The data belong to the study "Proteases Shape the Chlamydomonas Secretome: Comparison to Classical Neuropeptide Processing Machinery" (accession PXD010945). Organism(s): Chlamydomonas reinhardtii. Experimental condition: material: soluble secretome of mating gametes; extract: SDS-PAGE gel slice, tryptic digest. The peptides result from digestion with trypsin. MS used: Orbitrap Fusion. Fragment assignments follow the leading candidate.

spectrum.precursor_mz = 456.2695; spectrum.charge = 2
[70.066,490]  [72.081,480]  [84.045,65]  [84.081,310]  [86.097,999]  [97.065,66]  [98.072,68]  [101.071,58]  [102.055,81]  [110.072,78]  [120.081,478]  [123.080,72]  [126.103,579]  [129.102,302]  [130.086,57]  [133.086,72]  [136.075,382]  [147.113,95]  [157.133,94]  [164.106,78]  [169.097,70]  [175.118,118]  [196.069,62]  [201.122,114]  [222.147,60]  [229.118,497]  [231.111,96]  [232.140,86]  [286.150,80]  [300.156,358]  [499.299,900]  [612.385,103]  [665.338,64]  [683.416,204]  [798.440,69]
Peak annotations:
imm(P): 70.07
imm(V): 72.08
imm(Q-NH3): 84.05
imm(L/I): 86.10
imm(Q): 101.07
y1: 175.12
a2: 201.12
b2: 229.12
y2-NH3: 286.15
b3: 300.16
y4: 499.30
y5: 612.39
y6: 683.42
y7: 798.44
Top hit: LDALPVQR (99%)
Calculated mass: 910.5236 Da
Error: +0.9 ppm
Backbone bonds with an ion: 5 of 7
Protein: NADP-dependent oxidoreductase domain-containing protein (CHLRE_09g394658v5, A0A2K3DEH4)
Location: 323-330
Precursor neutral mass: 910.524 Da
Order taken from the database: P5-Q7